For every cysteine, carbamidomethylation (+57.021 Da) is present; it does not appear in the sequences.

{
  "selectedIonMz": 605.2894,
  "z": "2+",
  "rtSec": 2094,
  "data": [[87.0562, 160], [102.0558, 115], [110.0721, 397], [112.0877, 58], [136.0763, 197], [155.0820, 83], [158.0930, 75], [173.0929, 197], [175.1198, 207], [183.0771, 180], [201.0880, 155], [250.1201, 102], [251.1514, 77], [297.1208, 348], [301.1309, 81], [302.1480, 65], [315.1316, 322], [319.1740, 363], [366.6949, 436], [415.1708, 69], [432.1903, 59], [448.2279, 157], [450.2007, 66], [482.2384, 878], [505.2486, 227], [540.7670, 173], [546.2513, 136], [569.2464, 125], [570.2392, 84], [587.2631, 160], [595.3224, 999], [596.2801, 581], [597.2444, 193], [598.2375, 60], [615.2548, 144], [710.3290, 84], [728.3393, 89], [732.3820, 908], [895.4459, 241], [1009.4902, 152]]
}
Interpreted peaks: y1 +R = 175.1198, y3 +GS = 319.1740, y4 +Y = 482.2384, y5 +L = 595.3224, y6 +H = 732.3820, y6++ = 366.6949, y7 +Y = 895.4459, y7++ = 448.2279, y8 +N = 1009.4902, y8++ = 505.2486, y9++ +A = 540.7670, b2 +EA = 201.0880, b3 +N = 315.1316, b5 +YH = 615.2548, b6 +L = 728.3393, y1-NH3 = 158.0930, y3-NH3 = 302.1480, b2-H2O = 183.0771, b3-H2O = 297.1208, b5-H2O = 597.2444, b6-H2O = 710.3290, a1 = 102.0558, a2 = 173.0929, a5 = 587.2631, parent-H2O++ = 596.2801, int(HL) = 251.1514, int(YH) = 301.1309, N immonium = 87.0562, H immonium = 110.0721, R-NH3 immonium = 112.0877, Y immonium = 136.0763
Interpretation: EANYHLYGSR
ID confidence: 99%
Modifications: none
Chemical formula: C53H76N16O17
Monoisotopic mass: 1208.5574 Da
Error: +5.6 ppm
Share of listed intensity explained: 91%
Bond coverage: 8 of 9
Source protein: Receptor-interacting serine/threonine-protein kinase 1 (RIPK1, Q13546)
Termini: one end was not made by the enzyme
Order not fixed by the main ion series: G8-S9

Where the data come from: The sample was taken from Homo sapiens. The digest was prepared with trypsin. Fragmentation was carried out by HCD, with Orbitrap Fusion as the instrument.